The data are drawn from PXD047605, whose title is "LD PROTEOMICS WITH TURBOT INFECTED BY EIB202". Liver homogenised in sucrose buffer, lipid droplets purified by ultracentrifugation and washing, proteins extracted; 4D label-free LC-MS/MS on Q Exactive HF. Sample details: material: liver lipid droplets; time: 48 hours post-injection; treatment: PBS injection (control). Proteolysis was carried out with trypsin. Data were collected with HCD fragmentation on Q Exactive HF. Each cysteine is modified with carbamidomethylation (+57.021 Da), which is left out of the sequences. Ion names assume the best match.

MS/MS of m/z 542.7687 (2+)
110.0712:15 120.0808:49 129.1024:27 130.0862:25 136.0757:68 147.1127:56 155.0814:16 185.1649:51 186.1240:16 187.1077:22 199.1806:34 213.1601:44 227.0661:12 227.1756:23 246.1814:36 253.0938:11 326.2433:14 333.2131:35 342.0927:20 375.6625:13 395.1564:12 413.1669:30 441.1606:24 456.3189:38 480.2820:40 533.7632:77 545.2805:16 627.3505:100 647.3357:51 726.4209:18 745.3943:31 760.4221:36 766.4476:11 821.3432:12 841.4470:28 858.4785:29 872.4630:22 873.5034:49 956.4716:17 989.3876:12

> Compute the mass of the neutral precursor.
Result 1083.523 Da; calc: (m/z − 1.00728) × 2.

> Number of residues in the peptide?
9 residues.

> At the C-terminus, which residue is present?
Lysine, i.e. K.

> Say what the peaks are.
120.08 is imm(F); 129.10 is y1-H2O; 130.09 is y1-NH3; 147.11 is y1; 187.11 is int(SV); 227.07 is b2-NH3; 246.18 is y2; 333.21 is y3; 342.09 is b3-NH3; 441.16 is b4-NH3; 480.28 is y4; 533.76 is precursor-H2O++; 627.35 is y5; 726.42 is y6; 821.34 is b7-H2O; 841.45 is y7; 956.47 is y8

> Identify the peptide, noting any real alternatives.
QDDVFFSVK
Match confidence: 99%
Probably co-isolated: LVLLGESAVGK, charge 2, m/z 543.33; its peaks: 213.16 is b2; 326.24 is b3; 647.34 is y7; 760.42 is y8; 873.50 is y9